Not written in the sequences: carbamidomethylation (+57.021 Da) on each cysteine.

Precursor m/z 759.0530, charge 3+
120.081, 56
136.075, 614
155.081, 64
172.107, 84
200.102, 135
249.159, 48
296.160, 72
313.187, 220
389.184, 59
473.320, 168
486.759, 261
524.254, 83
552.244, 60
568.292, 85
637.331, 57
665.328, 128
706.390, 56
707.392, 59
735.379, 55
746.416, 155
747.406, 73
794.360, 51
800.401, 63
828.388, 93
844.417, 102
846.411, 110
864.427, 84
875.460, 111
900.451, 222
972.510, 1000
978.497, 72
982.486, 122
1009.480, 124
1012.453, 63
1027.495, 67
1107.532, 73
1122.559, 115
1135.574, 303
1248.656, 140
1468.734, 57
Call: QALYPSFGYLYPEGTDGLRK
Certainty: confident
Alternatives: none in contention
Mods: none
Elemental formula: C106H155N25O31
Monoisotopic mass: 2274.1321 Da
Error: +2.2 ppm
Explained intensity: 80%
Backbone bonds with an ion: 11 of 19
Protein's organism: Toxoplasma gondii
Labelled peaks: 972.51 y9, 136.08 imm(Y), 1135.57 y10, 486.76 y9(2+), 900.45 y16(2+), 313.19 b3, 473.32 y4, 746.42 y7, 1248.66 y11, 200.10 b2, 665.33 int PSFGYL, 1009.48 b9-H2O, 1122.56 b10-H2O, 875.46 y8, 846.41 b8-H2O, 568.29 y10(2+), 172.11 a2, 864.43 b8, 296.16 b3-NH3, 1027.50 b9, 552.24 int PSFGY, 389.18 int PSFG, 1468.73 y13, 120.08 imm(F)

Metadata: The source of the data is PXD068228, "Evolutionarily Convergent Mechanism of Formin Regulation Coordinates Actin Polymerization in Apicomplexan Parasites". Sampled organism(s): Toxoplasma gondii ME49. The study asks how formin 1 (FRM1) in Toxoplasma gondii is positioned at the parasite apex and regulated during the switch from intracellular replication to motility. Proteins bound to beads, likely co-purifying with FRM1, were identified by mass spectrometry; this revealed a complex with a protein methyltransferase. Recorded for this sample: strain: ME49; extract: in-gel tryptic digest. The sample was digested using trypsin. Instrument = Orbitrap Eclipse.